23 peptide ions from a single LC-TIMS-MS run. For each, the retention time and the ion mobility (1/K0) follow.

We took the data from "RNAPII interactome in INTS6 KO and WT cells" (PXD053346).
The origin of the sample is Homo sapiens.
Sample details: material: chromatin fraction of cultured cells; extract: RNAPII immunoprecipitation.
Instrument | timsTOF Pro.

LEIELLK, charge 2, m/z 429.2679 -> 1/K0 0.807, RT 24.6 min
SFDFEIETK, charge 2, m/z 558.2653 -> 1/K0 0.882, RT 27.4 min
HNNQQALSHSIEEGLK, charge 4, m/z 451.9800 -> 1/K0 0.719, RT 15.5 min
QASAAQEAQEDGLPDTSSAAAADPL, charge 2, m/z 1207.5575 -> 1/K0 1.218, RT 28.6 min
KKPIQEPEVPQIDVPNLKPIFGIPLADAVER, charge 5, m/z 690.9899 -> 1/K0 0.874, RT 39.4 min
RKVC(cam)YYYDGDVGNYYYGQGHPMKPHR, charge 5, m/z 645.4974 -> 1/K0 0.883, RT 16.9 min
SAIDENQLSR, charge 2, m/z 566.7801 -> 1/K0 0.834, RT 13.1 min
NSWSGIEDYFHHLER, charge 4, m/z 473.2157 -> 1/K0 0.763, RT 32.6 min
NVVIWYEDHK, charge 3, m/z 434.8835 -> 1/K0 0.714, RT 22.4 min
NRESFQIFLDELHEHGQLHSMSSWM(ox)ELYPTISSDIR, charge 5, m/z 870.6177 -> 1/K0 0.905, RT 39.2 min
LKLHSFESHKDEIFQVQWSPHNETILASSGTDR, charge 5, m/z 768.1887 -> 1/K0 0.980, RT 27.1 min
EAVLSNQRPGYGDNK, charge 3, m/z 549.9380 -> 1/K0 0.774, RT 11.4 min
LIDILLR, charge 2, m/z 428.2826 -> 1/K0 0.778, RT 30.9 min
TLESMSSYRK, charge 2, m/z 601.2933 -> 1/K0 0.886, RT 11.6 min
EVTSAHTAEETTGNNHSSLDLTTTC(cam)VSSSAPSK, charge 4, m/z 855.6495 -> 1/K0 1.030, RT 16.7 min
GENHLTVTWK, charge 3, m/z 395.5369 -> 1/K0 0.722, RT 17.1 min
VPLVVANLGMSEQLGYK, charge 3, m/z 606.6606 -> 1/K0 0.871, RT 35.2 min
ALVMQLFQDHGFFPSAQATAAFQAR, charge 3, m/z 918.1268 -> 1/K0 1.005, RT 41.9 min
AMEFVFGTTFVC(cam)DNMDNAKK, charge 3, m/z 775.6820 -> 1/K0 0.942, RT 34.8 min
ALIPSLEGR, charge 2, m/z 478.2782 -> 1/K0 0.811, RT 25.4 min
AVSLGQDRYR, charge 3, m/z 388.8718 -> 1/K0 0.702, RT 11.7 min
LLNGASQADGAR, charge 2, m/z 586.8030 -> 1/K0 0.864, RT 10.8 min
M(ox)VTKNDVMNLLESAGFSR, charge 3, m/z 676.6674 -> 1/K0 0.857, RT 33.7 min